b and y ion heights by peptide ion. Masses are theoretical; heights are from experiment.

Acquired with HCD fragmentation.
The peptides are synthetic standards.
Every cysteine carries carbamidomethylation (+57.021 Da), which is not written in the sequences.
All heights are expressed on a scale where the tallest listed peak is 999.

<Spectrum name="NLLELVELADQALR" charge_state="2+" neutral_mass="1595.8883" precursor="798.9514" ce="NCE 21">
<mass>1256.6844 1127.6418 1014.5579 915.4894 811.4560 786.4468 685.3879 682.4134 673.3628 602.3256 583.3450 470.2609 341.2183</mass>
<int>333 333 666 999 166 333 166 333 500 333 333 333 166</int>
<annotation>"y11" "y10" "y9" "y8" "b7" "y7" "y12^2" "b6" "y6" "y5" "b5" "b4" "b3"</annotation>
</Spectrum>

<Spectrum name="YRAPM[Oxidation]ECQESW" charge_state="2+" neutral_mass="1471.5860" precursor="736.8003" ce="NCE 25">
<mass>1268.5034 1181.4714 1153.4288 1082.3917 1052.4288 924.3702 838.3036 764.3396 709.2610 634.7554 591.2393 549.2303 526.7180 488.2616 462.6888 421.1718 391.2088 382.6734 320.1717 292.1292 205.0972</mass>
<int>400 759 170 80 340 250 30 300 70 669 589 70 220 20 60 90 210 20 320 999 619</int>
<annotation>"b10" "b9" "y9" "y8" "b8" "b7" "y6" "b6" "y5" "b10^2" "b9^2" "y4" "b8^2" "b4" "b7^2" "y3" "b3" "b6^2" "b2" "y2" "y1"</annotation>
</Spectrum>

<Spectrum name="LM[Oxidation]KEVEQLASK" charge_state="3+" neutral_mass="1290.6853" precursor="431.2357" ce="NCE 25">
<mass>903.4782 874.4339 774.4356 746.3753 675.3672 617.3327 589.8079 573.2972 546.3246 529.7812 518.2643 516.2902 494.2626 437.7206 418.2660 389.2217 387.7214 373.6913 338.1872 309.1700 305.1819 273.6659 261.1267 259.6358 234.1448 209.6366 147.1128</mass>
<int>80 70 70 60 180 90 999 20 350 20 100 440 60 180 529 30 10 110 20 60 509 50 120 20 300 50 140</int>
<annotation>"y8" "b7" "y7" "b6" "y6" "b5" "y10^2" "b10^2" "y5" "b9^2" "b4" "y9^2" "b8^2" "b7^2" "y4" "b3" "y7^2" "b6^2" "y6^2" "b5^2" "y3" "y5^2" "b2" "b4^2" "y2" "y4^2" "y1"</annotation>
</Spectrum>

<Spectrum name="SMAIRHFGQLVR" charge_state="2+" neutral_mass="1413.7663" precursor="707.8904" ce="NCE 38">
<mass>1240.6619 1141.5935 1028.5094 900.4509 856.4788 843.4294 719.4199 696.3610 572.3515 571.3004 559.3021 514.7584 506.7936 450.7291 428.7430 403.2010 387.2714 290.1169 274.1874 219.0798 175.1190</mass>
<int>70 100 180 120 659 80 440 80 240 150 210 490 50 130 130 100 70 519 100 500 999</int>
<annotation>"b11" "b10" "b9" "b8" "y7" "b7" "y6" "b6" "y5" "b10^2" "b5" "b9^2" "y8^2" "b8^2" "y7^2" "b4" "y3" "b3" "y2" "b2" "y1"</annotation>
</Spectrum>

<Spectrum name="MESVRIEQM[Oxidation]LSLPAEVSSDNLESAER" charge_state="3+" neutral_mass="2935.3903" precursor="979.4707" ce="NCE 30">
<mass>1503.6921 1433.7126 1406.6394 1335.6023 1320.6287 1233.5966 1206.5597 1120.5126 1107.4912 1020.4592 973.4772 933.4272 845.4186 818.4003 752.3497 717.3600 704.3574 660.8179 617.3019 591.2733 560.7599 487.2422 462.2307 261.0904 175.1190</mass>
<int>884 653 230 192 192 154 346 192 999 423 115 192 192 269 692 38 115 192 115 192 346 38 192 115 192</int>
<annotation>"y14" "b12" "y13" "y12" "b11" "b10" "y11" "b9" "y10" "y9" "b8" "y8" "b7" "y7" "y14^2" "b12^2" "y6" "b11^2" "b10^2" "y5" "b9^2" "b8^2" "y4" "b2" "y1"</annotation>
</Spectrum>

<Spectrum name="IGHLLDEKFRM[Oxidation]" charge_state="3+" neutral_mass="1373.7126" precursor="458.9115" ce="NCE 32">
<mass>1067.5554 954.4713 841.3873 778.4094 726.3604 649.3668 631.3215 602.8108 597.3177 534.2813 477.7393 469.2228 421.2558 363.6838 325.1870 322.1544 308.1717 299.1625 171.1128 166.0532</mass>
<int>100 210 190 90 90 210 320 130 150 280 150 709 170 260 20 140 999 130 50 140</int>
<annotation>"y8" "y7" "y6" "b7" "y5" "b6" "y10^2" "y9^2" "y4" "y8^2" "y7^2" "y3" "b4" "y5^2" "b6^2" "y2" "b3" "y4^2" "b2" "y1"</annotation>
</Spectrum>

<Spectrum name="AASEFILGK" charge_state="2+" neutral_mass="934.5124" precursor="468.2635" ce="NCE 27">
<mass>864.4825 793.4454 706.4134 619.3086 577.3708 506.2245 432.7449 430.3024 397.2263 359.1561 317.2183 230.1135 204.1343 147.1128 143.0815</mass>
<int>130 999 170 20 430 20 30 150 80 20 270 70 260 30 559</int>
<annotation>"y8" "y7" "y6" "b6" "y5" "b5" "y8^2" "y4" "y7^2" "b4" "y3" "b3" "y2" "y1" "b2"</annotation>
</Spectrum>